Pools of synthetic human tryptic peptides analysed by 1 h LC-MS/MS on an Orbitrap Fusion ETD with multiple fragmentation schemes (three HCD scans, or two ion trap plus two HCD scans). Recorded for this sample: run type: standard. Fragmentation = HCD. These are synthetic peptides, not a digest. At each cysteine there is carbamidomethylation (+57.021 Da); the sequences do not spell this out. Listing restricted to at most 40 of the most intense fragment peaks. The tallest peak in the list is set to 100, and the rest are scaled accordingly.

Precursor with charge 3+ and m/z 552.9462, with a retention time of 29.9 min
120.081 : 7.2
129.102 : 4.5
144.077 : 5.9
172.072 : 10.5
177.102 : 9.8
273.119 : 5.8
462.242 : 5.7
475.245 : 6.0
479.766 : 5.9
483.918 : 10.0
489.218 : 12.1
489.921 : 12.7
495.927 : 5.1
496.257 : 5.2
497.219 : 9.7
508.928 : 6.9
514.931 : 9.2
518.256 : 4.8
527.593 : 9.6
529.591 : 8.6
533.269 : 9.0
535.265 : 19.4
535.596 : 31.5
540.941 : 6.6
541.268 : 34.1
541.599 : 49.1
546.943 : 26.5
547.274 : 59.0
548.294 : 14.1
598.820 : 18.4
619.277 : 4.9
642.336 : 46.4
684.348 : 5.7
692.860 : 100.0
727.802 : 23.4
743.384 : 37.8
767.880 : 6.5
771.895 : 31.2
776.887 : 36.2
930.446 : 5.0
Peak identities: 692.860 = y11++; 547.274 = precursor-NH3+++; 642.336 = y10++; 743.384 = y12++; 771.895 = y13++; 546.943 = precursor-H2O+++; 598.820 = y9++; 548.294 = y8++; 172.072 = b2; 514.931 = y13+++; 120.081 = immonium F; 479.766 = y7++; 144.077 = a2; 273.119 = b3; 684.348 = y11-NH3++; 462.242 = y11+++; 496.257 = y12+++ isotope; 495.927 = y12+++
Candidate: NGTTSTHLRGYFFR
Posterior probability: 0.99
Elemental formula: C74H109N23O21 | Calculated mass: 1655.8168 Da | Mass error: -0.0 ppm | Matched intensity: 55% | Bonds covered: 7 of 13